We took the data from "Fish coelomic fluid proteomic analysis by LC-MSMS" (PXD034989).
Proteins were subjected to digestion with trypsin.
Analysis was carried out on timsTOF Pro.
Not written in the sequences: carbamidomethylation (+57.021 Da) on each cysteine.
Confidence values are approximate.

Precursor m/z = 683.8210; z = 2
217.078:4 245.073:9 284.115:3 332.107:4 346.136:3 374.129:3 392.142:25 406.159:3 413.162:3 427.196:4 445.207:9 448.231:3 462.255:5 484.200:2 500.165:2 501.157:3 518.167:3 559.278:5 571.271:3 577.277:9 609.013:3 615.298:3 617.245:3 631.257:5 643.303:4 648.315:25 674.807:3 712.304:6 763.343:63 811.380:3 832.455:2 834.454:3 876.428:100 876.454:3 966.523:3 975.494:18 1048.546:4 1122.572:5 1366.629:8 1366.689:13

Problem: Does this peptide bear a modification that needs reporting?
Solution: Modifications to report: none.

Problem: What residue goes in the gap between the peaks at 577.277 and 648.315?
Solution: Difference 71.038, in line with alanine (A) (residue mass 71.037).

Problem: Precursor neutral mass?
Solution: The value is 1365.627 Da, the product of (m/z − 1.00728) and 2.

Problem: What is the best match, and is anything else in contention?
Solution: EDFVLDADESVK [confident, 99%]

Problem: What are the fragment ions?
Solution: a2 = 217.078, b2 = 245.073, int. DES = 332.107, b3-H2O = 374.129, b3 = 392.142, y4 = 462.255, y5-H2O = 559.278, y5 = 577.277, y6 = 648.315, p-H2O++ = 674.807, y7 = 763.343, y8 = 876.428, y9 = 975.494, y10 = 1122.572, p = 1366.629

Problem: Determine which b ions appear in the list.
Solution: b2 and b3.

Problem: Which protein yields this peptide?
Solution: Serine peptidase inhibitor, Kunitz type 1 a (A0A8C1UAH3, Cyprinus carpio), residues 41 to 52 (not unique: other genes encoding it, 9).